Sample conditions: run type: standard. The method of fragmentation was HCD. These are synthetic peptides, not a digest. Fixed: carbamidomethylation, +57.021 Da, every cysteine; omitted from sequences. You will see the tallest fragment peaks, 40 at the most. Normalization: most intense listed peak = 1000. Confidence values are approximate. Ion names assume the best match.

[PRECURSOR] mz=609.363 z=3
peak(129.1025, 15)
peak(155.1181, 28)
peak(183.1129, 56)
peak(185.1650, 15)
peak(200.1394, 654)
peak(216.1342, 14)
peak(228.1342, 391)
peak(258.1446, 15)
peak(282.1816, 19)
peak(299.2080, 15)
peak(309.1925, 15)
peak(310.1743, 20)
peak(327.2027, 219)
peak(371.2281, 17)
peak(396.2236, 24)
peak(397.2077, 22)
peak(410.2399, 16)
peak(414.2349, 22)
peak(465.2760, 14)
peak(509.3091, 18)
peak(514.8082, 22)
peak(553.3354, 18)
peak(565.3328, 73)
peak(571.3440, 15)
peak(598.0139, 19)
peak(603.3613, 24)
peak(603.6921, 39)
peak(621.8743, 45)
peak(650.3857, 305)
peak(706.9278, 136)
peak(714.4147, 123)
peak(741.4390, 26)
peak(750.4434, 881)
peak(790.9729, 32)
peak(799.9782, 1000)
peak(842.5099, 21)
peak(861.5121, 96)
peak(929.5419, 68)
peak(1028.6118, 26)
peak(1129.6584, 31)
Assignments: a2 at 200.1394, SK internal at 216.1342, b2 at 228.1342, SLG internal at 258.1446, a3 at 299.2080, b3-H2O at 309.1925, b3-NH3 at 310.1743, b3 at 327.2027, SLGL internal at 371.2281, b4-H2O at 396.2236, b4-NH3 at 397.2077, b4 at 414.2349, y8++ at 465.2760, b5-H2O at 509.3091, y9++ at 514.8082, y10++ at 565.3328, precursor-H2O+++ at 603.3613, precursor-NH3+++ at 603.6921, y11++ at 621.8743, y12++ at 650.3857, y13++ at 706.9278, y6 at 714.4147, y14-H2O++ at 741.4390, y14++ at 750.4434, y15-H2O++ at 790.9729, y15++ at 799.9782, y7 at 842.5099, y8 at 929.5419, y9 at 1028.6118, y10 at 1129.6584
Best hit: NLVSLGLTVSKPELISR
Confidence: 99%
Formula: C81H144N22O25; Matched intensity: 94%; Stretches of unproven order: N1-L2, P12-R17